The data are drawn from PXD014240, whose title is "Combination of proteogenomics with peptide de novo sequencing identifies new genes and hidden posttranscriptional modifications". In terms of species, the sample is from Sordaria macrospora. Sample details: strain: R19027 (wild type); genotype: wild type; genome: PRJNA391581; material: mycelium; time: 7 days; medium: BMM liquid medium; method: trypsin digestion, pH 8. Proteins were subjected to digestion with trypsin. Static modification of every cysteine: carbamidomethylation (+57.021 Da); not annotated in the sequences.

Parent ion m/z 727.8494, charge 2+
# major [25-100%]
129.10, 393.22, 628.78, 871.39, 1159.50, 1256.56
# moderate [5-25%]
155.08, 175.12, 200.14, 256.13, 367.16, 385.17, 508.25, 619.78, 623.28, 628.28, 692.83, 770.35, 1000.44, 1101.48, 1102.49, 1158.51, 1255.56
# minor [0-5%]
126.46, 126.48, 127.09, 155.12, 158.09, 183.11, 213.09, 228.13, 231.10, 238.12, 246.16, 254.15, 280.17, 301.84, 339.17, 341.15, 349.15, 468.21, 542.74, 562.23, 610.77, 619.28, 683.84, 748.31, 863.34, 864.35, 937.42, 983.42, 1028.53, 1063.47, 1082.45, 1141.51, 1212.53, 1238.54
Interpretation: AKPGTETFDDFAR
Confidence in the match: 99%
Error: +0.3 ppm
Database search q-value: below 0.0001
Protein's organism: Sordaria macrospora
Residues the ladder does not order: A1-K2
Peaks accounted for: y1-NH3 (158.09), y1 (175.12), b2-NH3 (183.11), b2 (200.14), PGT-H2O internal (238.12), y2 (246.16), PGT internal (256.13), b3-NH3 (280.17), PGTE internal (385.17), y3 (393.22), y4 (508.25), y11-H2O++ (619.28), y5 (623.28), y11++ (628.28), y6 (770.35), y7 (871.39), y8 (1000.44), y9 (1101.48), y10 (1158.51), y11-NH3 (1238.54), y11 (1255.56)